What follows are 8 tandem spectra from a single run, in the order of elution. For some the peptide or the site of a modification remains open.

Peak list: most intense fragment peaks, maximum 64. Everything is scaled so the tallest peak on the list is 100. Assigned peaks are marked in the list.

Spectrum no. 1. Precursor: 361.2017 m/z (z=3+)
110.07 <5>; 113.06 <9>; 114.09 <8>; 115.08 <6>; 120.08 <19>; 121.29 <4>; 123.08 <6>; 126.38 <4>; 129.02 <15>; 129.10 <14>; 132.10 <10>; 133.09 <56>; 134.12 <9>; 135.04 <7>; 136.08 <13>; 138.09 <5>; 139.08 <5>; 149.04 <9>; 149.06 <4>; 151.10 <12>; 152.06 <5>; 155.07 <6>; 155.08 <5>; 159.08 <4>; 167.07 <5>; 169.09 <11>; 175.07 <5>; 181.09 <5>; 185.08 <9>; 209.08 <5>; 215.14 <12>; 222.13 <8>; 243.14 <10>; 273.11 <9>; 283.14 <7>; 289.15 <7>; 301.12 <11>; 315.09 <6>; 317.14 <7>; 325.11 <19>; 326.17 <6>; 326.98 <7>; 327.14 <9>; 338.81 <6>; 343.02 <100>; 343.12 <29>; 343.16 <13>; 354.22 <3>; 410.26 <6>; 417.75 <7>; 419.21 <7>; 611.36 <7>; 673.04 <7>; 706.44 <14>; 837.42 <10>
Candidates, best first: no peptide assigned

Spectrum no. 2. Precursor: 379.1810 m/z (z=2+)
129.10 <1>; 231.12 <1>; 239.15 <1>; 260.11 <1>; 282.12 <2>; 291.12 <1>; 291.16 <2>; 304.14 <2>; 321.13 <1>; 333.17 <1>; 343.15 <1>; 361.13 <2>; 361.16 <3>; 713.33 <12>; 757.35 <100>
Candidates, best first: unidentified

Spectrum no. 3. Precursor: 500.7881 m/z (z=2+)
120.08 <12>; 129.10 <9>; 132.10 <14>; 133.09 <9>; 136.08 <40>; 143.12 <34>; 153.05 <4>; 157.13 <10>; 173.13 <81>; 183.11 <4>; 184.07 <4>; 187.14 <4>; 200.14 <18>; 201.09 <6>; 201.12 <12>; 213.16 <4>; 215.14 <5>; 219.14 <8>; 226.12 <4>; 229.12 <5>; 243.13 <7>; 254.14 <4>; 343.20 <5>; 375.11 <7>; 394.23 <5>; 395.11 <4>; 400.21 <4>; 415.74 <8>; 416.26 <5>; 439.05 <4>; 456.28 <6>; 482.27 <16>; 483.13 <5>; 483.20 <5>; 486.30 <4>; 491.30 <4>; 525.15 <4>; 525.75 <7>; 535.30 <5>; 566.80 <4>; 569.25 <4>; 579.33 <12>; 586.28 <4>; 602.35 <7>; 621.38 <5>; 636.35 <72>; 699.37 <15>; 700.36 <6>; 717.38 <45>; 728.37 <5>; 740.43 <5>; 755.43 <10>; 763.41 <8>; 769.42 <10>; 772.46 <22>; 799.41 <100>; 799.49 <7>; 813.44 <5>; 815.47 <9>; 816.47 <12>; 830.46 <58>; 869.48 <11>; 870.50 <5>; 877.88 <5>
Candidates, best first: no peptide assigned

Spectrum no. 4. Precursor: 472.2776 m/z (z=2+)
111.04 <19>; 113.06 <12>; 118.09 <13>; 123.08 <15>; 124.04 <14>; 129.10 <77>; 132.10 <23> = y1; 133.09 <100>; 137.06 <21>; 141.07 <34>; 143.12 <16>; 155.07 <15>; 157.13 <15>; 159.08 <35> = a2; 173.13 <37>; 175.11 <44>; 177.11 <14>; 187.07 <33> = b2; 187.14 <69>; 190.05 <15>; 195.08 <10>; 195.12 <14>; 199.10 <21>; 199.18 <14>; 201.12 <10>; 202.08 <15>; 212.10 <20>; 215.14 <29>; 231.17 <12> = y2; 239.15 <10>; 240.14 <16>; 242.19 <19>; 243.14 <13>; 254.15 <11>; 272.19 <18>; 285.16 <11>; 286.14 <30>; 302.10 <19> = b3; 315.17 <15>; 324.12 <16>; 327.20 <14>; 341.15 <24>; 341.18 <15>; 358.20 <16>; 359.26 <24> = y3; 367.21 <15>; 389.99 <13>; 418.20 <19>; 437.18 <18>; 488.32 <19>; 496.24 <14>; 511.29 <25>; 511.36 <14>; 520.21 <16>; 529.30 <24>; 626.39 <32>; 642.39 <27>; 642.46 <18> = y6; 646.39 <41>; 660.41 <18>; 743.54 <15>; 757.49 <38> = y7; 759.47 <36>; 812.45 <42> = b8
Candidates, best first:
1) GEDGLLKVL: 80%

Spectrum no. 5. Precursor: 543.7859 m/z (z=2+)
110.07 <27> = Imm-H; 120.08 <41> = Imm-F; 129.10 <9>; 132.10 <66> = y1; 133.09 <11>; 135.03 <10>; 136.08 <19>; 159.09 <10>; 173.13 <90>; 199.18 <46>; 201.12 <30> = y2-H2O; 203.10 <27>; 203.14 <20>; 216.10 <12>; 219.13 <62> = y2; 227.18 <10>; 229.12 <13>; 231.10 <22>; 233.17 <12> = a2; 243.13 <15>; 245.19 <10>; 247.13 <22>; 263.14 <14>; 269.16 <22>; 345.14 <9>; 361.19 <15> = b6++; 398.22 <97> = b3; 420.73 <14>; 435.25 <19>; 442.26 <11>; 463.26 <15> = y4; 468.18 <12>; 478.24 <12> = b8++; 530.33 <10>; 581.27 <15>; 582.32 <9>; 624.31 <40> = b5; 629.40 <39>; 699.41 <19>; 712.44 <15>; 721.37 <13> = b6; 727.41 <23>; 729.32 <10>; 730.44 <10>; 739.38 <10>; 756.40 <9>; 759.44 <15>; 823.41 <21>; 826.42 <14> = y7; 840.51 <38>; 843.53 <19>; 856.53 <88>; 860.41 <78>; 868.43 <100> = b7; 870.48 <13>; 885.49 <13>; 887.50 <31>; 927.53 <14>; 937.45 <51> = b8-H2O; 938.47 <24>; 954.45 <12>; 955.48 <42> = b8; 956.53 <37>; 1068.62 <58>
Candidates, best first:
1) FLHPEPFSI: 95%
Monoisotopic mass: 1085.5546 Da
Mass error: +2.5 ppm
Cleavages seen: 6 of 8
Protein: Long-chain-fatty-acid--CoA ligase 5 (ACSL5, Q9ULC5)
Location: 642-650
Species: Homo sapiens
Apparently also in the isolation window: SLQEKLWAI, 2+, precursor 544.31. Ions: 203.14 [y2], 699.41 [b6], 759.44 [y6], 885.49 [b7], 887.50 [y7]

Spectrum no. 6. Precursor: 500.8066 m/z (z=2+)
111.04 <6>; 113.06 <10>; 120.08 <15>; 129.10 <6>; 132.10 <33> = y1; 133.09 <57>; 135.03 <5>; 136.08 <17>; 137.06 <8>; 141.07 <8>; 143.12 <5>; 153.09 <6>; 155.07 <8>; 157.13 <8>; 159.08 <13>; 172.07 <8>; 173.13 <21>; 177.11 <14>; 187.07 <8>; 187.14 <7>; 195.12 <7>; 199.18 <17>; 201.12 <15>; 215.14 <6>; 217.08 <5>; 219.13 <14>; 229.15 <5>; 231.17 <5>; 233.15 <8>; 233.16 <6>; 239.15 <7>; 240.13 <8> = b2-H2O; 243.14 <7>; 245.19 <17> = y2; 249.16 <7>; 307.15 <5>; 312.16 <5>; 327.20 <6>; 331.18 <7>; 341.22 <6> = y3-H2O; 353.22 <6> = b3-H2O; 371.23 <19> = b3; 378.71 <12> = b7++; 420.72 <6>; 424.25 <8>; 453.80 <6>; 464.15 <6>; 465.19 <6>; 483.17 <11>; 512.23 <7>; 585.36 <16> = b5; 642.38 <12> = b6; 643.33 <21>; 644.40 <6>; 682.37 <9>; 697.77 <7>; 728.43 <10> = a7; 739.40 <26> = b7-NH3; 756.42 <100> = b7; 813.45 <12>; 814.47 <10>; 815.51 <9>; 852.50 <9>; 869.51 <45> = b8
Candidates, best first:
1) KELTLGNLL: 90%
Monoisotopic mass: 999.5964 Da
Mass error: +2.2 ppm
Cleavages seen: 5 of 8
Protein: Protein FAM83D (FAM83D, Q9H4H8)
Location: 322-330
Species: Homo sapiens

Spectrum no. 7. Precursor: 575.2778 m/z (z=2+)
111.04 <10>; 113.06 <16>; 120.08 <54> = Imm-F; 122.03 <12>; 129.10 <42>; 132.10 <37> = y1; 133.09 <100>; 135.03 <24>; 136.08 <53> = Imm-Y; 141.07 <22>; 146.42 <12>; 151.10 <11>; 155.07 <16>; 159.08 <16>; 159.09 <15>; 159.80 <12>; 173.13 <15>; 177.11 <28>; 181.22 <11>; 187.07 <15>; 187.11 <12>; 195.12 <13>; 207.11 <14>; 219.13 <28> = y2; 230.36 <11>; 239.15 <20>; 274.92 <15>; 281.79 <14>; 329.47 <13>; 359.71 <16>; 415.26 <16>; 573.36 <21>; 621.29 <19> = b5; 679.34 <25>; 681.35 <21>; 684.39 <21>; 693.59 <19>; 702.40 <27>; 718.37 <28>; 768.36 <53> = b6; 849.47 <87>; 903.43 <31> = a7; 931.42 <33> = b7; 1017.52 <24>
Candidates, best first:
1) KEDTFFYSL: 85%
Monoisotopic mass: 1148.5390 Da
Mass error: +1.8 ppm
Cleavages seen: 4 of 8
Protein: Metastasis-associated protein MTA3 (MTA3, Q9BTC8)
Location: 126-134
Species: Homo sapiens

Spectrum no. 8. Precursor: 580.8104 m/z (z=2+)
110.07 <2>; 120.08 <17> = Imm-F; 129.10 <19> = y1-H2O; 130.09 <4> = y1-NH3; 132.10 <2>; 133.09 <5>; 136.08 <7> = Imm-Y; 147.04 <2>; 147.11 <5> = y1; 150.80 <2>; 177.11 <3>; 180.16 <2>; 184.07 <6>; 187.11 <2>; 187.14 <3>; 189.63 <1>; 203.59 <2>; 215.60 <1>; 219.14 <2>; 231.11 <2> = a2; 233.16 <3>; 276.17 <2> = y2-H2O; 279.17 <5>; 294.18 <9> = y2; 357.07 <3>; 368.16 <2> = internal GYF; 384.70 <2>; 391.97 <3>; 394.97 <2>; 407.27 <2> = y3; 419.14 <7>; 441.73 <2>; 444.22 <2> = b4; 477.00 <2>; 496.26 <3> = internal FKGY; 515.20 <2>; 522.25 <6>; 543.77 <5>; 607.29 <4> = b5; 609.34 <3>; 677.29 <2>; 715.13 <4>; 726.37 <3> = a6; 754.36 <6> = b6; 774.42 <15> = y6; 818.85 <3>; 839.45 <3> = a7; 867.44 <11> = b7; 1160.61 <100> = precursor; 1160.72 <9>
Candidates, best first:
1) (-17.03)-QFKGYFIFK: 98%
Monoisotopic mass: 1159.6066 Da
Mass error: -0.3 ppm
Cleavages seen: 6 of 8
Protein: Serine/threonine-protein phosphatase 4 regulatory subunit 2 (PPP4R2, Q9NY27)
Location: 44-52
Species: Homo sapiens

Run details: This sample is of Homo sapiens origin. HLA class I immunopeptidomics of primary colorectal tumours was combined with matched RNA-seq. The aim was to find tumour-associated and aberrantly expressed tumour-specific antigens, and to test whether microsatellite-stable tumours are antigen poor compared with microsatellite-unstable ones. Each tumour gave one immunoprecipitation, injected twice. Sample details: material: primary tumor tissue (colon); clinical group: colorectal adenocarcinoma; extract: HLA class I peptides (W6/32 immunoprecipitation). No digest: the peptides were measured without adding a protease. MS used: Orbitrap Ascend.